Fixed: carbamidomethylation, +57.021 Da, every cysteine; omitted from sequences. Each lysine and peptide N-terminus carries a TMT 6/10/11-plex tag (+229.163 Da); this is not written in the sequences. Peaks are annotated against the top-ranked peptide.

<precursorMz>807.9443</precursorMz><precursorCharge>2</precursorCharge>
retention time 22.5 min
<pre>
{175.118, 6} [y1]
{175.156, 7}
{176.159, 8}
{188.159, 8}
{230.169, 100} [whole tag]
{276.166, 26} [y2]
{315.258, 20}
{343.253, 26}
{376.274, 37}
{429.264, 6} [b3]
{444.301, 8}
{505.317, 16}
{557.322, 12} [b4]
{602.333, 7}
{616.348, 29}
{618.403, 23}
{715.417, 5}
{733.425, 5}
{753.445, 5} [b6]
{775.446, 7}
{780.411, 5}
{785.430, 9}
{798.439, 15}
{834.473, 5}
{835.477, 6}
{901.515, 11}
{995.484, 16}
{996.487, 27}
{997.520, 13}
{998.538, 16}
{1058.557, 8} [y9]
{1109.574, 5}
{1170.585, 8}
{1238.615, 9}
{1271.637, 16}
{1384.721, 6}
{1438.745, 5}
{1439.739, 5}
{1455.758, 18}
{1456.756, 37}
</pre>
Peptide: GAAQPVWVVSDTR
Probability correct: 0.90
Formula: C69[13C]4H116N19[15N]O21; Theoretical neutral mass: 1613.8728 Da; Precursor mass error: +0.7 ppm; Share of listed intensity explained: 27%; Backbone bonds with an ion: 5 of 12; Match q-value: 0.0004; Source protein: Phosphomevalonate kinase (PMVK, A0A8V1A630); Protein positions: 126-138; Precursor neutral mass: 1613.874 Da; Order not shown by the fragments: G1-A3, P5-V6, W7-D11

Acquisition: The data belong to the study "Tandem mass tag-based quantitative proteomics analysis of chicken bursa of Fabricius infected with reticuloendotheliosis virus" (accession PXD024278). Species sampled: Gallus gallus. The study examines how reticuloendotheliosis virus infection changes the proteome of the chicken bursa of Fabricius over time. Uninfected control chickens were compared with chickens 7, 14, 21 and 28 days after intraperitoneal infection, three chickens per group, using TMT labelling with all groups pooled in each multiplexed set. Recorded for this sample: strain: specific-pathogen-free chicken; material: bursa of Fabricius; fraction: 5. The protease here was trypsin. Spectra were acquired by HCD fragmentation; the instrument was Q Exactive Plus.